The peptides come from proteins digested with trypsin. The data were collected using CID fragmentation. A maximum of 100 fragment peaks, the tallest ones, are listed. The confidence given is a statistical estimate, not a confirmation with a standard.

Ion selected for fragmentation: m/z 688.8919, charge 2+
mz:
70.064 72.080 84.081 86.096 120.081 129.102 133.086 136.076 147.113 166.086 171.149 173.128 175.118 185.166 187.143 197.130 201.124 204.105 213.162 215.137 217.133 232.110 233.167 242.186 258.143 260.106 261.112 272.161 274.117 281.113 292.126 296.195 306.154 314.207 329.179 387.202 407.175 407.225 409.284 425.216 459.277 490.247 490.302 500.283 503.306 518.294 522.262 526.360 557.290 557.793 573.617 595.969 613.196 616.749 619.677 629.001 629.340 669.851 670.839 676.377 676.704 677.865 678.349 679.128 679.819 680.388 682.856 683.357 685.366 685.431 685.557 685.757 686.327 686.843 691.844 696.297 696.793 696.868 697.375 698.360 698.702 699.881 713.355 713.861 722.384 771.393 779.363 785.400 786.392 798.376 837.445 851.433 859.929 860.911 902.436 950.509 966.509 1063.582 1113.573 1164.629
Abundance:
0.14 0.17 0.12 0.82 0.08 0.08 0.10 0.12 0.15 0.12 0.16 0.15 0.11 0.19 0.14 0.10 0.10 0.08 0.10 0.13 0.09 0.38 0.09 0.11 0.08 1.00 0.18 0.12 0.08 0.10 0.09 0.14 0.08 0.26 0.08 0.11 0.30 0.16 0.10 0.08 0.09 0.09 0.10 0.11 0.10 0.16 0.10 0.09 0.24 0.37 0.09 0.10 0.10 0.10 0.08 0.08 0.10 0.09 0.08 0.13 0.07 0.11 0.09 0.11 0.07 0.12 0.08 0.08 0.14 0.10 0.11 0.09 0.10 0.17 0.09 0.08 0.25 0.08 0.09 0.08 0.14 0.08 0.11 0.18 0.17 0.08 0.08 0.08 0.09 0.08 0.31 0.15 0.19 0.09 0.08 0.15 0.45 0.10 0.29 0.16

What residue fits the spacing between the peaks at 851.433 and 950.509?
Between the peaks lies a gap of 99.076, matching valine (V), for which the residue mass is 99.068.

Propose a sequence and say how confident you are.
1. LVTIVEPAFPYK 0.99

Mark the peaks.
70.064	imm(P)
72.080	imm(V)
84.081	imm(K-17)
86.096	imm(L/I)
120.081	imm(F)
129.102	y_1-18
136.076	imm(Y)
147.113	y_1
185.166	a_2
213.162	b_2
296.195	b_3-18
314.207	b_3
407.225	y_3
409.284	b_4-18
526.360	b_5
680.388	precursor-17^2
722.384	y_6
851.433	y_7
950.509	y_8
1063.582	y_9
1164.629	y_10

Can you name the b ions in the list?
b2, b3 and b5.

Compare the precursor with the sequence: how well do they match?
From the calculated m/z, 688.8948, an error of -4.3 ppm follows.

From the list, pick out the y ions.
y1, y3, y6, y7, y8, y9 and y10.